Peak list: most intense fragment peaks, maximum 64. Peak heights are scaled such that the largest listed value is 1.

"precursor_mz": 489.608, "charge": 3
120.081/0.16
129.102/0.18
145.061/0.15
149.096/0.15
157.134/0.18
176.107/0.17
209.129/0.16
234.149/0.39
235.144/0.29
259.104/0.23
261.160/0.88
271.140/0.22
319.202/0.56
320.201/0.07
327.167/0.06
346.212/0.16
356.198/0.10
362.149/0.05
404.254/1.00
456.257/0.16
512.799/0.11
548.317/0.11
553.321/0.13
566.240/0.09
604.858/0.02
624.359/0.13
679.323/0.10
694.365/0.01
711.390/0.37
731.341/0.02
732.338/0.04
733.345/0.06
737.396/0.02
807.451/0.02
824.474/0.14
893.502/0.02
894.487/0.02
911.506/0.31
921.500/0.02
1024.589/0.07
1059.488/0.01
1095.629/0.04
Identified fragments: 553.321 = y4, 624.359 = y5 +A, 711.390 = y6 +S, 356.198 = y6 2+, 824.474 = y7 +L, 911.506 = y8 +S, 456.257 = y8 2+, 1024.589 = y9 +L, 512.799 = y9 2+, 1095.629 = y10 +A, 548.317 = y10 2+, 604.858 = y11 2+ +I, 145.061 = b2 +SG, 259.104 = b3 +N, 694.365 = y6-NH3, 807.451 = y7-NH3, 893.502 = y8-H2O, 894.487 = y8-NH3
Best match: SGNIALSLSAHQLR
Chance of being right: 99%
Formula: C62H107N21O20; Intensity explained: 30%; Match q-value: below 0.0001; From protein: F-box/WD repeat-containing protein 8 (FBXW8, Q8N3Y1); Residues: 464-477; Species: Homo sapiens; Residues whose order the peaks leave open: S1-G2, H11-R14

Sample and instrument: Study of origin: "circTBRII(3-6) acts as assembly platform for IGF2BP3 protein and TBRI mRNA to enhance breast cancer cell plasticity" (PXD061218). The sample was sourced from Homo sapiens. The sample: strain: MDA-MB-231; material: cell lysate; extract: RNA pull-down with biotinylated antisense probe, on-bead tryptic digest. Protein digestion was performed with trypsin. Instrument: Orbitrap Exploris 480; fragmentation: HCD.